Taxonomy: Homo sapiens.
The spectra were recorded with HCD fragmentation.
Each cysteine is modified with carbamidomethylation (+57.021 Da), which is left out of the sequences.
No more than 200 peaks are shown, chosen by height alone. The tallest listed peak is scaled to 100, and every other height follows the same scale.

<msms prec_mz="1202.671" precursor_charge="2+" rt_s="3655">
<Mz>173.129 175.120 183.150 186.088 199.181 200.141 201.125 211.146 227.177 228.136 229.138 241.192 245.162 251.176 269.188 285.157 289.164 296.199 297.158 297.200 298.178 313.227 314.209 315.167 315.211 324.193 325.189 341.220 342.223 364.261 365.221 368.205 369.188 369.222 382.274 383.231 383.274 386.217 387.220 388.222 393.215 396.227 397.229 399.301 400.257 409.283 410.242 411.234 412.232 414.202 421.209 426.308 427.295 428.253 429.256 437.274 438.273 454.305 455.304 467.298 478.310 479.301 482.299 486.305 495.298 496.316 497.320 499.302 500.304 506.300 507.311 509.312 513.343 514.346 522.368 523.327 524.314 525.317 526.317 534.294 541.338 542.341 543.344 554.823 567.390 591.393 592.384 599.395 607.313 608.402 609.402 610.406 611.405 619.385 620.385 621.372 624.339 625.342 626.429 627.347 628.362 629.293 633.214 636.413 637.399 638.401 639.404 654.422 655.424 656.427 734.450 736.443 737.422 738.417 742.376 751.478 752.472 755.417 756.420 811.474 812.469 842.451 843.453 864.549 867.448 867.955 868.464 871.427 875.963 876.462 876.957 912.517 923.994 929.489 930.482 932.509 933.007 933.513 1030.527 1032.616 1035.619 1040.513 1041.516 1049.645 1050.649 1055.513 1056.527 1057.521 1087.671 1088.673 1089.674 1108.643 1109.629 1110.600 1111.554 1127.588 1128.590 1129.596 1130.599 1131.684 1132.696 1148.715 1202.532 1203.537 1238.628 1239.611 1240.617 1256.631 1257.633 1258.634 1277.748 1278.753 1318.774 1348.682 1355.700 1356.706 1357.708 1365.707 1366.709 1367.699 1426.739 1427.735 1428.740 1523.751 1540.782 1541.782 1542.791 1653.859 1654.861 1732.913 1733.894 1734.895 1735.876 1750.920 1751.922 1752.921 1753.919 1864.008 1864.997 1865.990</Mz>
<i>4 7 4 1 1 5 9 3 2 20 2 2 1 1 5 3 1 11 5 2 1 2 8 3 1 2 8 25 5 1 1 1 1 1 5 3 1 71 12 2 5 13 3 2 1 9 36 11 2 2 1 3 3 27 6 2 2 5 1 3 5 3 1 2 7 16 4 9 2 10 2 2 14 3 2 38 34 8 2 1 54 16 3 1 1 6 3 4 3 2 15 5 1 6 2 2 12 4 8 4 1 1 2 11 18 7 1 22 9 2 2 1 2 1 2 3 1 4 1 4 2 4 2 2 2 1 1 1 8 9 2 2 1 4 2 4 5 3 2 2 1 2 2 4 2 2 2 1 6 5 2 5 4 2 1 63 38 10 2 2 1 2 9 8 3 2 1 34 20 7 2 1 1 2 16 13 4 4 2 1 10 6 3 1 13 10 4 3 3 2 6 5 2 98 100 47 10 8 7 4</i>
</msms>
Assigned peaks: y1 +R at 175.120; y2 +N at 289.164; y3 +P at 386.217; y4 +I at 499.302; y6 +QQ at 755.417; y7 +S at 842.451; y8 +S at 929.489; y9 +T at 1030.527; y10 +P at 1127.588; y11 +E at 1256.631; y12 +V at 1355.700; y13 +A at 1426.739; y14 +N at 1540.782; y15 +I at 1653.859; y16 +P at 1750.920; y16^2 at 875.963; y17 +L at 1864.008; y17^2 at 932.509; b2 +SL at 201.125; b3 +I at 314.209; b4 +N at 428.253; b5 +L at 541.338; b6 +L at 654.422; b7 +P at 751.478; b10 +INA at 1049.645; b11 +V at 1148.715; b12 +E at 1277.748; y3-18 at 368.205; y3-17 at 369.188; y11-18 at 1238.628; y11-17 at 1239.611; y14-17 at 1523.751; y16-18 at 1732.913; y16-17 at 1733.894; y16-17^2 at 867.448; y17-17^2 at 923.994; b3-18 at 296.199; b4-18 at 410.242; b5-18 at 523.327; b5-17 at 524.314; b6-18 at 636.413; b6-17 at 637.399; b7-17 at 734.450; b10-17 at 1032.616; b11-17 at 1131.684; a2 at 173.129; a4 at 400.257; a5 at 513.343; a6 at 626.429; internal LP-28 at 183.150; internal NA at 186.088; internal LI-28 at 199.181; internal IN-28 at 200.141; internal LP at 211.146; internal LI at 227.177; internal IN at 228.136; internal NAV at 285.157; internal PIN at 325.189; internal LIN at 341.220; internal PINA at 396.227; internal NAVE at 414.202; internal NLLP at 438.273; internal LINL at 454.305; internal PINAV at 495.298; internal PINAVE at 624.339; internal PTSSQQ at 629.293; internal IN 13C at 229.138; b3-18 13C at 297.200; b3 13C at 315.211; internal LIN 13C at 342.223; y3 13C at 387.220; y3 13C2 at 388.222; internal PINA 13C at 397.229; b4 13C at 429.256; internal LINL 13C at 455.304; y4 13C at 500.304; a5 13C at 514.346; b5-17 13C at 525.317; b5-17 13C2 at 526.317; b5 13C at 542.341; b5 13C2 at 543.344; internal PINAVE 13C at 625.342; b6-17 13C at 638.401; b6-17 13C2 at 639.404; b6 13C at 655.424; b6 13C2 at 656.427; y6 13C at 756.420; y7 13C at 843.453; y16-17^2 13C at 867.955; y16-17^2 13C2 at 868.464; y16^2 13C at 876.462; y16^2 13C2 at 876.957; y17^2 13C at 933.007; y17^2 13C2 at 933.513; b10 13C at 1050.649; y10 13C at 1128.590; y10 13C2 at 1129.596; y10 13C3 at 1130.599; b11-17 13C at 1132.696; y11-17 13C at 1240.617; y11 13C at 1257.633; y11 13C2 at 1258.634; b12 13C at 1278.753; y12 13C at 1356.706; y12 13C2 at 1357.708; y13 13C at 1427.735; y13 13C2 at 1428.740; y14 13C at 1541.782; y14 13C2 at 1542.791; y15 13C at 1654.861; y16-17 13C at 1734.895; y16 13C at 1751.922; y16 13C2 at 1752.921; y16 13C3 at 1753.919; y17 13C at 1864.997; y17 13C2 at 1865.990
Interpretation: SLINLLPINAVEPTSSQQIPNR
Conf.: firm
Could also be: -
Elemental formula: C105H178N30O34; Monoisotopic mass: 2403.3122 Da; Intensity explained: 82%; Backbone bonds with an ion: 19 of 21; Protein match: Probable methyltransferase-like protein 25 (METTL25, Q8N6Q8); Location: 313-334; Species: Homo sapiens; Observed mass: 2403.327 Da